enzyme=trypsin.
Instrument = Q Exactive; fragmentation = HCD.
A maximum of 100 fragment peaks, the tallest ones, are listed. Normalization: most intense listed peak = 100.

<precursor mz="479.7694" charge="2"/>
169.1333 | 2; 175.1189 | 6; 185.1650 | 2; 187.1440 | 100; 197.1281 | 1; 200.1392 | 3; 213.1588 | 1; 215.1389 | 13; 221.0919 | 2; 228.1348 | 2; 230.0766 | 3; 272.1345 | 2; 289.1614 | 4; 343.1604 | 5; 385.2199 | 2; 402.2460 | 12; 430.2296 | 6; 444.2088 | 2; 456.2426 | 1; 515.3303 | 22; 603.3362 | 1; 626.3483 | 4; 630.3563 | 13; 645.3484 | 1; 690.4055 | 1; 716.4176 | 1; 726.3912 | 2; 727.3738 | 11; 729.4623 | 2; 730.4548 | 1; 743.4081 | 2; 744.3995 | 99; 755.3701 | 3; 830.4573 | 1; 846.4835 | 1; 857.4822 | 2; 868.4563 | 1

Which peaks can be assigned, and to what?
175.1189: y1 +R | 289.1614: y2 +N | 402.2460: y3 +L | 515.3303: y4 +I | 630.3563: y5 +D | 744.3995: y6 +N | 857.4822: y7 +I | 215.1389: b2 +TI | 444.2088: b4 +ND | 272.1345: y2-17 | 385.2199: y3-17 | 726.3912: y6-18 | 727.3738: y6-17 | 197.1281: b2-18 | 187.1440: a2 | 200.1392: int(IN-28) | 228.1348: int(IN) | 230.0766: int(ND) | 343.1604: int(IND) | 456.2426: int(INDI)

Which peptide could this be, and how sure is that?
TINDILNR (0.99)

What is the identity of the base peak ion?
The identity of the m/z 187.1440 peak is a2: the first 2 residues (TI), charge 1+, minus CO.